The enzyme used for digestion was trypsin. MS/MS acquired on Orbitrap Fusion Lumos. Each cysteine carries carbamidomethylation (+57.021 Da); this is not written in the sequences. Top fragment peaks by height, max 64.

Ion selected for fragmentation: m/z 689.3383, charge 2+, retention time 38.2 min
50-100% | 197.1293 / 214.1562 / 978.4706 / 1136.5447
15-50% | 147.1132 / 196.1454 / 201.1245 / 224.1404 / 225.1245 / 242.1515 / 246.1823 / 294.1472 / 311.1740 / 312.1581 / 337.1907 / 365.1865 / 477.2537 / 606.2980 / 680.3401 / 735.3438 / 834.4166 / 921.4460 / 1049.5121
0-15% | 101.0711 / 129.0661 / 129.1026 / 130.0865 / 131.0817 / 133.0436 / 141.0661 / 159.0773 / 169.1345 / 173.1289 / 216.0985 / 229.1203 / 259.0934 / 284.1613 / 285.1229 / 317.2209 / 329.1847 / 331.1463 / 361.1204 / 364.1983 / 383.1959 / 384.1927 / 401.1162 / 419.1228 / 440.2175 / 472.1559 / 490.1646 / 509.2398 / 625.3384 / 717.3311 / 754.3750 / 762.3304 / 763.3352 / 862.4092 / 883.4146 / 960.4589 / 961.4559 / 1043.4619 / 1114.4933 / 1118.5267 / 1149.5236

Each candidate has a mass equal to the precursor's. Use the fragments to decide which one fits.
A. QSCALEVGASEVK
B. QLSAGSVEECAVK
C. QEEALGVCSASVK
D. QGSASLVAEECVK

Final answer: B, QLSAGSVEECAVK. Matched b and y ions by option: 3 for A, 13 for B, 2 for C and 4 for D.

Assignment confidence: 99%
Annotated peaks:
101.07: a1
129.07: int AG
129.10: y1-18
130.09: y1-17
131.08: int SA-28
133.04: imm C(cam)
141.07: int SA-18
147.11: y1
159.08: int SA
173.13: int LS-28
201.12: int LS
214.16: a2
216.10: int SAG
224.14: b2-18
225.12: b2-17
229.12: int VE
242.15: b2
246.18: y2
259.09: int EE
311.17: b3-18
312.16: b3-17
317.22: y3
329.18: b3
331.15: int CAV
361.12: int ECA
383.20: b4-17
440.22: b5-17
477.25: y4
490.16: int EECA
606.30: y5
625.34: b7-18
680.34: parent-18(2+)
717.33: y6-18
735.34: y6
754.38: b8-18
834.42: y7
883.41: b9-18
921.45: y8
960.46: y9-18
961.46: y9-17
978.47: y9
1043.46: b10-18
1049.51: y10
1114.49: b11-18
1118.53: y11-18
1136.54: y11